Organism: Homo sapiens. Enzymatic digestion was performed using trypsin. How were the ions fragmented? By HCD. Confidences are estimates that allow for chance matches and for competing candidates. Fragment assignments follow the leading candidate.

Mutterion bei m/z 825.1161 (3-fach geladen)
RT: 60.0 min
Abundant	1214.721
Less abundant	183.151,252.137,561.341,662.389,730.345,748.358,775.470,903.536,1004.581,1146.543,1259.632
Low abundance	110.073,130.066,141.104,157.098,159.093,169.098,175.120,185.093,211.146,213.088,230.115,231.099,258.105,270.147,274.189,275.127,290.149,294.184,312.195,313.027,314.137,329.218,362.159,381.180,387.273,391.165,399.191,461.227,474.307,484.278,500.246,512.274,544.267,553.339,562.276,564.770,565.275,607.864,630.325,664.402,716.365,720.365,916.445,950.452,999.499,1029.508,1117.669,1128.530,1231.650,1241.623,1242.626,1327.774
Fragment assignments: 175.120 (y1) | 274.189 (y2) | 387.273 (y3) | 474.307 (y4) | 561.341 (y5) | 662.389 (y6) | 775.470 (y7) | 903.536 (y8) | 1004.581 (y9) | 1117.669 (y10) | 1214.721 (y11) | 607.864 (y11++) | 664.402 (y12++) | 275.127 (b2) | 362.159 (b3) | 461.227 (b4) | 562.276 (b5) | 748.358 (b6) | 916.445 (b8) | 1146.543 (b10) | 1259.632 (b11) | 630.325 (b11++) | 544.267 (b5-H2O) | 730.345 (b6-H2O) | 999.499 (b9-H2O) | 500.246 (b9-H2O++) | 1128.530 (b10-H2O) | 564.770 (b10-H2O++) | 1241.623 (b11-H2O) | 720.365 (a6) | 141.104 (internal-PA-CO) | 169.098 (internal-PA) | 183.151 (internal-LP-CO) | 211.146 (internal-LP) | 213.088 (internal-TE-H2O) | 230.115 (internal-TQ) | 231.099 (internal-TE) | 252.137 (internal-PAT-H2O) | 270.147 (internal-PAT) | 294.184 (internal-PIT-H2O) | 312.195 (internal-PIT) | 399.191 (internal-PATE) | 512.274 (internal-PATEL) | 553.339 (internal-PITQL) | 110.073 (imm H) | 159.093 (imm W) | 565.275 (b10-H2O++ M+1) | 1242.626 (b11-H2O M+1)
Likeliest peptide: HHSVTWPATELPITQLTSSIVR [99%]
Calculated mass: 2472.3125 Da
Explained intensity: 93%
Bonds covered: 18 of 21
Protein match: FAD-dependent oxidoreductase domain-containing protein 2 (FOXRED2, Q8IWF2)
Position in protein: 417-438
Taxon: Homo sapiens
Order taken from the database: P7-A8, T9-E10